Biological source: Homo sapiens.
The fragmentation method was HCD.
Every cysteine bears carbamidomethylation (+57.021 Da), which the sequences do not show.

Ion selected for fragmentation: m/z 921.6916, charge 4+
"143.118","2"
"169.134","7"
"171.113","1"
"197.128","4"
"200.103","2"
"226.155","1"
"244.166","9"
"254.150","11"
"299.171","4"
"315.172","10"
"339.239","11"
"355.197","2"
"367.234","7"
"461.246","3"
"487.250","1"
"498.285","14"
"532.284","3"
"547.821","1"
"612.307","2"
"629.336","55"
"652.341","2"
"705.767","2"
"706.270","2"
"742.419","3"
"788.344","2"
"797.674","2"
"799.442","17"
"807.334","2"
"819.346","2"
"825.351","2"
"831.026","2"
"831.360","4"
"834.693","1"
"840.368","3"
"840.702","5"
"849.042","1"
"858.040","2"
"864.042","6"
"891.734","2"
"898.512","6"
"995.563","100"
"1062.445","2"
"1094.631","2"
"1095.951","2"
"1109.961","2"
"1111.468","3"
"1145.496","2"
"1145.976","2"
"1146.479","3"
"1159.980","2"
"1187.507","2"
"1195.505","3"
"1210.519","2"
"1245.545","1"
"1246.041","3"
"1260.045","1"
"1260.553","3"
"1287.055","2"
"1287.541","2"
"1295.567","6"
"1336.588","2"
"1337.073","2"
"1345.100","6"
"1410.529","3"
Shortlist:
1) [+43.0058]-PGACVCYNEPKVTTSCPQQGLQAVPVGIPAASQR - 90%
Mods: carbamylation on the N-terminus
Precursor error: -7.6 ppm
Matched intensity: 75%
Protein match: Reticulon-4 receptor (RTN4R, Q9BZR6)
Location: 28-61
Taxon: Homo sapiens
Stretches of unproven order: P1-Q22, A31-R34
Ions assigned:
| m/z | ion |
|---|---|
| 995.563 | y10 |
| 629.336 | y6 |
| 799.442 | y8 |
| 498.285 | y10²⁺ |
| 254.150 | internal-PVG |
| 315.172 | y6²⁺ |
| 367.234 | internal-AVPV |
| 169.134 | internal-VP-CO |
| 1295.567 | b23²⁺ |
| 898.512 | y9 |
| 1345.100 | b24²⁺ |
| 197.128 | internal-VP |
| 299.171 | internal-QGL |
| 532.284 | y5 |
| 461.246 | y4 |
| 742.419 | y7 |
| 1260.553 | b22²⁺ isotope |
| 1287.055 | b23-NH3²⁺ |
| 200.103 | internal-QA |
| 143.118 | internal-GL-CO |
| 612.307 | y6-NH3 |
| 1094.631 | y11 |
| 652.341 | internal-PQQGLQ |
| 1336.588 | b24-NH3²⁺ |
| 355.197 | internal-EPK |
| 1187.507 | b21-NH3²⁺ |
| 1260.045 | b22²⁺ |
| 547.821 | y11²⁺ |
| 171.113 | internal-GL |
| 226.155 | internal-PK |